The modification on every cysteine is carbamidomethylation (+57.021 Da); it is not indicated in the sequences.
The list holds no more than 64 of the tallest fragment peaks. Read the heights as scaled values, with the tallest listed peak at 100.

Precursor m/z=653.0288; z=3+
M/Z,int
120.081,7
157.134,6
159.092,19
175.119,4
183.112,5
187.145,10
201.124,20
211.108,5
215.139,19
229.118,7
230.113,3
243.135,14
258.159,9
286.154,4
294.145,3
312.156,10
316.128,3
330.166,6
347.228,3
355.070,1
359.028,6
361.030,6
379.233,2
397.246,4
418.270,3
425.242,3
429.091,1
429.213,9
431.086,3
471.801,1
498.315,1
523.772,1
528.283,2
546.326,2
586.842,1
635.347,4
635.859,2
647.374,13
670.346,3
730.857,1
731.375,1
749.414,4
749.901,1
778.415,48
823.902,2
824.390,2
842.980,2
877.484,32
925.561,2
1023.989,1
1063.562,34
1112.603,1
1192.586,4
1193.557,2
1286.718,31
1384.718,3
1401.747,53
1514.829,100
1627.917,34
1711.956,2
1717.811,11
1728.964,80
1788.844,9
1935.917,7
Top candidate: EVTIIDNTETNLVALRR
Probability: 99%
Monoisotopic mass: 1956.0640 Da
Intensity explained: 57%
Cleavages seen: 8 of 16
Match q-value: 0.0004
Interpreted peaks: 175.119 [y(1)], 187.145 [int TI-CO], 201.124 [a(2)], 211.108 [b(2)-H2O], 215.139 [int TI], 229.118 [b(2)], 312.156 [b(3)-H2O], 330.166 [b(3)], 425.242 [b(4)-H2O], 471.801 [y(8)++], 498.315 [y(4)-NH3], 586.842 [y(10)++], 635.347 [y(11)-NH3++], 925.561 [y(8)-NH3], 1286.718 [y(11)], 1384.718 [y(12)-NH3], 1401.747 [y(12)], 1514.829 [y(13)], 1627.917 [y(14)], 1728.964 [y(15)]

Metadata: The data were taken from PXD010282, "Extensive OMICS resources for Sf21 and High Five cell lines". Species listed for the study: Spodoptera frugiperda and Trichoplusia ni. Peptides were generated by digestion with trypsin. These are deconvoluted peaks, so an ion of higher charge, the precursor included, can appear at its 1+ m/z.